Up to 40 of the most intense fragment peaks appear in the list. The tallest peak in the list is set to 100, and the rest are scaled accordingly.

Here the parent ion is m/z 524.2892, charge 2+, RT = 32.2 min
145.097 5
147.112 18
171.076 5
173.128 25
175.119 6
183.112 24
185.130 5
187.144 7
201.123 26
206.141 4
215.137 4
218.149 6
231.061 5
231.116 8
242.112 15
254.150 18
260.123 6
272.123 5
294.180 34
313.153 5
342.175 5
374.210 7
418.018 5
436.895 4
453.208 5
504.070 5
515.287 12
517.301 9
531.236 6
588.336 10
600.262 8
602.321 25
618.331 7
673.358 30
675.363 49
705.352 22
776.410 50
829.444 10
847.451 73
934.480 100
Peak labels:
  147.11 y1
  218.15 y2
  517.30 y5
  588.34 y6
  675.36 y7
  776.41 y8
  847.45 y9
  934.48 y10
  201.12 b2
  602.32 b7
  829.44 y9-H2O
  183.11 b2-H2O
  254.15 b3-H2O
  173.13 a2
  515.29 precursor-H2O++
  242.11 internal-SAT-H2O
  260.12 internal-SAT
  272.12 internal-AAE
Rank 1: ISATSAAEVAK
Posterior probability: 99%
Modified residues: none; Theoretical neutral mass: 1046.5608 Da; Intensity explained: 72%; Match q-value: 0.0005

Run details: The sample originates from Arabidopsis thaliana. Enzymatic digestion was performed using trypsin.